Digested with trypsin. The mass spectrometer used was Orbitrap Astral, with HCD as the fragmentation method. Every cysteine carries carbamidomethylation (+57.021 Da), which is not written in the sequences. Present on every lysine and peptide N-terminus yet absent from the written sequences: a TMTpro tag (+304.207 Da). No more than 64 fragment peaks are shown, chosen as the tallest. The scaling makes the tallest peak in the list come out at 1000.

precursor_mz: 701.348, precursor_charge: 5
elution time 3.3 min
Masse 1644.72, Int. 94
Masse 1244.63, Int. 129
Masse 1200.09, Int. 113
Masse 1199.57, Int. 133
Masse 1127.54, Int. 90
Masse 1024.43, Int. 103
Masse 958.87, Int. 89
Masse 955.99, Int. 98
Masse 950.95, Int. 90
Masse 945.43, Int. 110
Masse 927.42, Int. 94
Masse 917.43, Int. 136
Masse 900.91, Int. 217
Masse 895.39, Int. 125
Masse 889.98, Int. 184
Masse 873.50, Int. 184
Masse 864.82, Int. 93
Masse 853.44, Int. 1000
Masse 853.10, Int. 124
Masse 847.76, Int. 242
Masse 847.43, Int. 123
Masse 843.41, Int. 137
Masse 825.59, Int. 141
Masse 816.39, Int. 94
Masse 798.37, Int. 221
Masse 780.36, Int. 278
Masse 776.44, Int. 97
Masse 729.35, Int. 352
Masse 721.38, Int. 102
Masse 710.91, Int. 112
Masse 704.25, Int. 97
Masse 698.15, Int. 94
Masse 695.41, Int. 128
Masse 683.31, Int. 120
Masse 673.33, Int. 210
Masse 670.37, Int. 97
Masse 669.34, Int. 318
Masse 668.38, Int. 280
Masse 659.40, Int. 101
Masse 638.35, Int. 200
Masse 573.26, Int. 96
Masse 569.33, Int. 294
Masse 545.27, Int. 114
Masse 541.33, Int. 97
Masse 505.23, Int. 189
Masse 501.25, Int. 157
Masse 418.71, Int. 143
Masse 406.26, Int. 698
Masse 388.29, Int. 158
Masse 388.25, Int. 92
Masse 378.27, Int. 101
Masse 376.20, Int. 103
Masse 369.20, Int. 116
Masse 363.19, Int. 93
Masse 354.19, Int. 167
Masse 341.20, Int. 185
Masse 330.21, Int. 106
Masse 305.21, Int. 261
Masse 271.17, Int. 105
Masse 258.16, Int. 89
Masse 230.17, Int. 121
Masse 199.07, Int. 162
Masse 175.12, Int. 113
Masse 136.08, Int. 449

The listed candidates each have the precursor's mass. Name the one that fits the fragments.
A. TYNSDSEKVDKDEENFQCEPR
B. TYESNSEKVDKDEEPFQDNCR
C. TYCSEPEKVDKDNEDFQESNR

Answer: C
b and y ions that find a matching peak: 3 for A, 3 for B and 14 for C.

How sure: 99%
Peak labels: 175.12 y1, 376.20 y3, 505.23 y4, 780.36 y6, 895.39 y7, 1024.43 y8, 843.41 y11++, 900.91 y12++, 853.44 y16+++, 406.26 b1, 569.33 b2, 729.35 b3, 816.39 b4, 945.43 b5, 798.37 b4-H2O, 927.42 b5-H2O, 378.27 a1, 541.33 a2, 917.43 a5, 659.40 PEK internal, 776.44 EKVD internal, 136.08 immonium Y, 305.21 tag ion